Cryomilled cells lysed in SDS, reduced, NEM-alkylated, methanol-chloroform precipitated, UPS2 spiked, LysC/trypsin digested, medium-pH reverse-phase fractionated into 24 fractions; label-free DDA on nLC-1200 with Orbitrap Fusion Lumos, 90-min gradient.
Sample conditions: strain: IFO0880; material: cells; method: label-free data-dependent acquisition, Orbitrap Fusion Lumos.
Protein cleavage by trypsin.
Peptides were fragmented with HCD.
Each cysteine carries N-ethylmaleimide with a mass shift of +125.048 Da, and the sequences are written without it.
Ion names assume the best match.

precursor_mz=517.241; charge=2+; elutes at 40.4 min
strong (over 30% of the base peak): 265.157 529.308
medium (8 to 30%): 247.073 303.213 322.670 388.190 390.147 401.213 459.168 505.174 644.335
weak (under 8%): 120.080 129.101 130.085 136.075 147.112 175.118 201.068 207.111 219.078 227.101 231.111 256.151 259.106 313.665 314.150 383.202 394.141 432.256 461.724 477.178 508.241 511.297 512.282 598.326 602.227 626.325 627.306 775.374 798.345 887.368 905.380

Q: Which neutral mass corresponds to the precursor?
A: Neutral mass: 1032.467 Da; formula: (m/z − 1.00728) × 2.

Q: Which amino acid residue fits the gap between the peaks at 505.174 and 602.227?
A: The observed gap, 97.053, agrees with the residue mass of proline (P), 97.053.

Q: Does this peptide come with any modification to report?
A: Yes - cyclisation to pyroglutamate on the N-terminus.

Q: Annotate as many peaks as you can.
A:
529.308	y4
265.157	y4++
644.335	y5
390.147	b3
247.073	int. MD
303.213	y2
388.190	y6++
505.174	b4
322.670	y5++
231.111	a2
775.374	y6
887.368	b7
383.202	int. PER
147.112	y1
626.325	y5-H2O
511.297	y4-H2O
512.282	y4-NH3
432.256	y3
120.080	immonium F
219.078	int. MD-CO
477.178	a4
227.101	int. PE
129.101	y1-H2O
130.085	y1-NH3
259.106	b2
461.724	y7++
602.227	b5
256.151	y4-H2O++
627.306	y5-NH3
394.141	int. FMD
313.665	y5-H2O++

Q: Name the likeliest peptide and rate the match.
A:
1) [-17.0265]-QFMDPERK (prob. 99%)

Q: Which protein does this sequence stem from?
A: Tryptophan--tRNA ligase, cytoplasmic (Rt10032_c11g4543, A0A511KKX4, Rhodotorula toruloides), residues 525 to 532 (shared; other genes: 1).

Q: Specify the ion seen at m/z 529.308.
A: Ion: y4. m/z: 529.308. Corresponds to the last 4 residues (PERK), charge 1+.